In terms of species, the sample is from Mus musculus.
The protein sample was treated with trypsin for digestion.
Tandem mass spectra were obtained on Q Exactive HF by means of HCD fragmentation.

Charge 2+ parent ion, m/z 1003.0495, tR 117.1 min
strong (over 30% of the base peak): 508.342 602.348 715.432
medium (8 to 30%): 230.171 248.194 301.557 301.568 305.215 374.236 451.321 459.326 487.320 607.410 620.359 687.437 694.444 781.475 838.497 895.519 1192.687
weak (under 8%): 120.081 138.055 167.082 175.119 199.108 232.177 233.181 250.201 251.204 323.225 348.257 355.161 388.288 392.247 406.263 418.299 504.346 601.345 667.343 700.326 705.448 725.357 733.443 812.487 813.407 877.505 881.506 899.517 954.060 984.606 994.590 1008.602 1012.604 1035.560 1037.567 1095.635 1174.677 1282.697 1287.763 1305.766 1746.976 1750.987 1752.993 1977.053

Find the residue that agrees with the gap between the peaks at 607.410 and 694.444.
It works out to 87.034, which fits serine (S) (residue mass 87.032).

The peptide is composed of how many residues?
The peptide has 14 residues.

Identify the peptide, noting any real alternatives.
[TMTpro]-S[Phospho]LDLPSIGGSSVGK[TMTpro] (confident, 99%)

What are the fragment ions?
305.215	tag ion
451.321	y1
487.320	b2-H3PO4
508.342	y2
602.348	b3-H3PO4
607.410	y3
694.444	y4
700.326	b3
715.432	b4-H3PO4
781.475	y5
812.487	b5-H3PO4
813.407	b4
838.497	y6
877.505	y7-H2O
895.519	y7
899.517	b6-H3PO4
954.060	precursor-H3PO4++
1008.602	y8
1012.604	b7-H3PO4
1095.635	y9
1174.677	y10-H2O
1192.687	y10
1287.763	y11-H2O
1305.766	y11

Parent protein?
Synergin gamma (Synrg, Q5SV85), residues 804 to 817.

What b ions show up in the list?
b3 and b4.

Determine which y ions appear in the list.
y1, y2, y3, y4, y5, y6, y7, y8, y9, y10 and y11.